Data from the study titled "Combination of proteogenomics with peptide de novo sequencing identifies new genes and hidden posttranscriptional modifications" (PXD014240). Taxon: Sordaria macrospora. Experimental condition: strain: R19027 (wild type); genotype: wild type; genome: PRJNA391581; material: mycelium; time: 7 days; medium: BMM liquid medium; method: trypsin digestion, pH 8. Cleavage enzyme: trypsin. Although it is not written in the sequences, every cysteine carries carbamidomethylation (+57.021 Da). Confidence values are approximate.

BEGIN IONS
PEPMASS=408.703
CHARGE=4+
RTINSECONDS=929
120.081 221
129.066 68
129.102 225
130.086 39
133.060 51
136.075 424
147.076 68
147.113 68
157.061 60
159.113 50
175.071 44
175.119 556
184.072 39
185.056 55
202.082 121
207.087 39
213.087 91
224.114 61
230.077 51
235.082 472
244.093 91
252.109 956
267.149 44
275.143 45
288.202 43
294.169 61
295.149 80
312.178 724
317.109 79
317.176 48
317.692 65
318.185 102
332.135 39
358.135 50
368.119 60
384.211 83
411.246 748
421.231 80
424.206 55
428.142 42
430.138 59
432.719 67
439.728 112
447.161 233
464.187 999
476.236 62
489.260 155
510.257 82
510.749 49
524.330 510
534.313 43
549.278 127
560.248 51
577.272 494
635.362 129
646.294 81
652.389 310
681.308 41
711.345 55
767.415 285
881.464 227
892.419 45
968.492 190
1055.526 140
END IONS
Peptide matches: {"NHPDLSSNDQLVHR": "confident"}
Modified residues: none | Elemental formula: C67H106N24O24 | Monoisotopic mass: 1630.7812 Da | Cleavages seen: 11 of 13 | Precursor neutral mass: 1630.783 Da | Cleavage: one end was not made by the enzyme
Peak assignments: 464.187 = b4, 252.109 = b2, 411.246 = y3, 312.178 = y2, 175.119 = y1, 524.330 = y4, 577.272 = b5, 235.082 = b2-NH3, 652.389 = y5, 767.415 = y6, 447.161 = b4-NH3, 881.464 = y7, 968.492 = y8, 1055.526 = y9, 635.362 = y5-NH3, 549.278 = a5, 202.082 = internal SN, 318.185 = y5-NH3++, 213.087 = internal PD, 244.093 = internal DQ, 384.211 = y6++, 646.294 = b6-H2O, 295.149 = y2-NH3, 317.109 = internal SND, 147.076 = internal SS-CO, 432.719 = y7-NH3++, 476.236 = y8-NH3++, 224.114 = a2, 294.169 = y2-H2O, 157.061 = internal SS-H2O, 230.077 = internal ND, 560.248 = b5-NH3, 358.135 = internal NDQ, 175.071 = internal SS, 332.135 = b3-NH3, 184.072 = internal SN-H2O